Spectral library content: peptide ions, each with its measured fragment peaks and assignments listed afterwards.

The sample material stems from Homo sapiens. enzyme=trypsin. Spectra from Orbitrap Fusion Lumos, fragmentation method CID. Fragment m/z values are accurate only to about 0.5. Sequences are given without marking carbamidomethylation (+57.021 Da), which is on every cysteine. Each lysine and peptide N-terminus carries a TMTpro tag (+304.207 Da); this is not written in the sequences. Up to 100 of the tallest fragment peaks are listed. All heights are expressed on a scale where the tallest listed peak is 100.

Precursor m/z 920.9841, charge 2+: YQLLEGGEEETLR
(389.23; 5) = y3
(440.26; 8) = a1
(451.26; 6)
(452.15; 4)
(468.21; 20) = b1
(518.12; 9) = y4
(568.37; 3) = a2
(596.27; 23) = b2
(647.23; 18) = y5
(648.21; 3) = y5 iso1
(653.64; 4)
(661.30; 3)
(678.38; 3)
(681.31; 5) = a3
(693.45; 3)
(709.30; 24) = b3
(720.33; 4)
(728.90; 4)
(776.29; 3) = y6
(777.38; 4)
(789.84; 3)
(791.72; 4)
(794.39; 6) = a4
(799.61; 3)
(807.27; 3)
(813.45; 3)
(816.49; 5)
(822.39; 24) = b4
(824.99; 4)
(832.97; 7)
(841.61; 4)
(842.37; 4)
(849.62; 4)
(853.29; 4)
(855.16; 4)
(858.97; 4)
(862.54; 5)
(863.20; 5)
(864.00; 3)
(868.55; 4)
(871.58; 6)
(873.48; 3)
(876.08; 3)
(879.30; 3)
(880.74; 11)
(884.33; 4)
(885.58; 7)
(886.36; 4)
(887.96; 6)
(889.69; 5)
(890.42; 46) = y8
(892.05; 6)
(894.70; 4)
(897.70; 5)
(899.01; 14)
(900.15; 5)
(902.80; 13)
(905.06; 4)
(906.72; 4)
(908.79; 5)
(912.07; 17) = parent-H2O++
(951.41; 27) = b5
(978.71; 4)
(1001.48; 3) = y9-H2O
(1008.52; 7) = b6
(1011.11; 4)
(1017.65; 5)
(1019.47; 21) = y9
(1021.20; 3)
(1064.35; 4)
(1065.56; 6) = b7
(1088.60; 5)
(1091.14; 4)
(1105.01; 6)
(1112.27; 3)
(1132.40; 18) = y10
(1133.71; 3)
(1194.56; 16) = b8
(1245.56; 18) = y11
(1323.67; 9) = b9
(1355.61; 4) = y12-H2O
(1356.58; 10) = y12-NH3
(1372.23; 3)
(1373.68; 17) = y12
(1389.69; 3)
(1390.51; 3)
(1452.65; 7) = b10
(1536.72; 5) = b11-NH3
(1553.68; 4) = b11
(1611.77; 12)
(1648.69; 3) = b12-H2O
(1665.68; 5)
(1666.63; 9) = b12
(1681.75; 5)
(1682.69; 4)
(1683.72; 100)
(1684.66; 21)
(1685.72; 14)
(1686.85; 4)
(1711.67; 8)
Probability: 99%

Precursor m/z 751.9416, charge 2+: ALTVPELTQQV
(228.04; 2)
(246.15; 4) = y2
(257.05; 1)
(357.13; 1)
(358.16; 3)
(374.25; 2) = y3
(376.11; 2)
(438.86; 3)
(451.20; 4)
(458.20; 3)
(471.31; 1)
(475.12; 5) = y4
(476.82; 1)
(489.25; 4) = b2
(490.57; 2)
(491.62; 2)
(511.72; 2)
(512.37; 2)
(513.10; 4)
(514.74; 5)
(551.09; 1)
(552.17; 2)
(556.30; 9)
(558.18; 2)
(564.49; 2)
(565.40; 7)
(569.27; 4)
(577.35; 2)
(588.30; 4) = y5
(590.20; 5) = b3
(598.47; 1)
(620.34; 4)
(628.33; 2)
(629.24; 6)
(637.64; 1)
(638.25; 1)
(640.79; 1)
(645.95; 2)
(651.05; 3)
(670.67; 2)
(671.36; 4) = b4-H2O
(679.20; 2)
(680.35; 3)
(684.47; 6)
(688.27; 3)
(689.32; 100) = b4
(690.07; 7)
(691.05; 3)
(691.99; 1)
(693.25; 37)
(694.31; 3)
(695.05; 1)
(697.34; 18)
(701.66; 2)
(704.92; 3)
(711.40; 21)
(714.99; 2)
(716.50; 5)
(720.87; 3)
(721.72; 2)
(723.69; 2)
(724.66; 2)
(725.33; 4)
(726.55; 2)
(727.51; 5)
(729.86; 3)
(730.88; 3)
(733.38; 2)
(734.27; 3)
(735.70; 3)
(736.37; 1)
(736.99; 3)
(738.12; 2)
(740.45; 1)
(742.84; 34) = parent-H2O++
(767.06; 2)
(796.29; 3) = y7-H2O
(797.24; 4) = y7-NH3
(798.26; 1) = y7-NH3 iso1
(813.66; 2)
(814.31; 78) = y7
(815.34; 7) = y7 iso1
(816.41; 1)
(877.22; 1)
(913.46; 5) = y8
(915.43; 7) = b6
(951.43; 3)
(952.55; 2)
(979.27; 2)
(980.25; 2)
(981.35; 2)
(1014.36; 2) = y9
(1028.54; 19) = b7
(1029.81; 2)
(1100.69; 1)
(1115.57; 2)
(1127.52; 2) = y10
(1129.66; 15) = b8
(1239.65; 1)
(1257.73; 21) = b9
Probability: 99%

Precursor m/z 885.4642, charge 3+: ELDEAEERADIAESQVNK
(434.15; 4)
(451.23; 7) = y1
(547.24; 2)
(565.16; 14) = y2
(566.20; 2) = y2 iso1
(638.78; 3) = b8++
(651.30; 2)
(661.23; 2)
(662.24; 17) = b3
(663.20; 3) = b3 iso1
(664.33; 7) = y3
(674.02; 2)
(683.10; 2)
(694.96; 2)
(720.17; 2)
(731.79; 30) = b10++
(767.83; 10) = y11++
(774.76; 2)
(785.33; 2)
(788.22; 4) = b11++
(791.24; 5) = b4
(792.27; 3)
(793.33; 2)
(801.19; 2)
(811.06; 4)
(812.90; 2)
(819.35; 2)
(821.44; 2)
(822.90; 2)
(823.81; 6)
(824.87; 24)
(832.55; 31) = y12++
(835.15; 3)
(839.48; 3)
(841.29; 3)
(844.81; 10)
(845.92; 2)
(848.61; 2)
(849.52; 2)
(850.38; 3)
(851.22; 2)
(852.25; 2)
(853.22; 3)
(854.06; 2)
(854.82; 2)
(862.28; 6) = b5
(863.34; 7)
(864.61; 3)
(867.30; 14)
(868.58; 4)
(870.36; 3)
(873.53; 2)
(874.43; 3)
(876.48; 6)
(879.37; 4)
(924.32; 2)
(932.35; 11) = y14++ or b14++
(986.65; 2)
(987.94; 6)
(988.79; 2)
(991.33; 10) = b6
(992.30; 3) = b6 iso1
(995.95; 9) = b15++
(996.79; 19) = y15++
(997.54; 10)
(1008.41; 3) = y6
(1036.98; 2)
(1045.61; 15) = b16++ or y16-H2O++
(1054.32; 5) = y16++
(1054.97; 2)
(1079.58; 6) = y7
(1102.77; 11) = b17++ or y17-NH3++
(1111.12; 15) = y17++
(1120.44; 4) = b7
(1175.78; 4)
(1191.37; 2)
(1192.55; 14) = y8
(1193.67; 2) = y8 iso1
(1204.44; 2)
(1211.90; 2)
(1213.22; 14)
(1232.53; 2)
(1234.86; 2)
(1239.09; 4)
(1240.04; 4)
(1240.84; 11)
(1241.75; 12)
(1248.20; 43)
(1249.13; 26)
(1250.15; 100)
(1251.78; 3)
(1262.63; 3)
(1264.28; 5)
(1307.45; 2)
(1350.59; 3)
(1378.66; 2) = y10
(1462.54; 3) = b10
(1614.76; 4)
(1620.63; 2)
(1775.62; 2)
Probability: 99%